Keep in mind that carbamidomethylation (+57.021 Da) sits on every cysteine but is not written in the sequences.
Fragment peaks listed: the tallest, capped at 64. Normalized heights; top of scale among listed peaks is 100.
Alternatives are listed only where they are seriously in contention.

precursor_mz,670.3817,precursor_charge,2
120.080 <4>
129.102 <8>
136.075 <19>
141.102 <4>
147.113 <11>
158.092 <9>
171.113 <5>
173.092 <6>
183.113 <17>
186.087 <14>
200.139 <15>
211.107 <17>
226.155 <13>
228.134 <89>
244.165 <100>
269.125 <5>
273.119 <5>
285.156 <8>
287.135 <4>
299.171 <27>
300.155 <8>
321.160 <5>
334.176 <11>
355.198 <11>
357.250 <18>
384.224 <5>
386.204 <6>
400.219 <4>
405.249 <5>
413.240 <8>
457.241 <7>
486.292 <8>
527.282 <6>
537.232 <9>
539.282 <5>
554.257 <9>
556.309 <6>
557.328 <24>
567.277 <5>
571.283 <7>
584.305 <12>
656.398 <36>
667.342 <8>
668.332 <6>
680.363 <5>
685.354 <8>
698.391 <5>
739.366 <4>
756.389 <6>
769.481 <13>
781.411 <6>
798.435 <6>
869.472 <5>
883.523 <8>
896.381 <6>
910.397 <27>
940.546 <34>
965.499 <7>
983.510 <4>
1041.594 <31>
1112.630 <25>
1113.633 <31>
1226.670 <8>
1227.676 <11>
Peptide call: INATGNIVAEIPK
ID confidence: 0.99
PTMs: none | Chemical formula: C59H102N16O19 | Calculated monoisotopic mass: 1338.7507 Da | Precursor error: -1.4 ppm | Residues whose order the peaks leave open: none
Peaks accounted for:
244.17: y2
228.13: b2
656.40: y6
940.55: y9
1041.59: y10
1113.63: y11 13C
299.17: b3
1112.63: y11
557.33: y5
357.25: y3
211.11: b2-NH3
200.14: a2
186.09: internal-NA
769.48: y7
226.16: y2-H2O
147.11: y1
1227.68: y12 13C
158.09: internal-NA-CO
554.26: b6-NH3
1226.67: y12
883.52: y8
129.10: y1-H2O
413.24: internal-IVAE
300.16: internal-VAE
486.29: y4
285.16: internal-GNI
667.34: b7-NH3
965.50: b10-H2O
457.24: b5
571.28: b6
386.20: internal-TGNI
173.09: internal-AT
273.12: internal-TGN
384.22: internal-GNIV
269.13: internal-NAT-H2O
171.11: internal-VA
287.14: internal-NAT
400.22: b4
983.51: b10

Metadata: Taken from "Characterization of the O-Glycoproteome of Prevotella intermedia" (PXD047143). The biological source of the sample is Prevotella intermedia ATCC 25611 = DSM 20706. The digest was prepared with trypsin. Instrument: Orbitrap Fusion Lumos.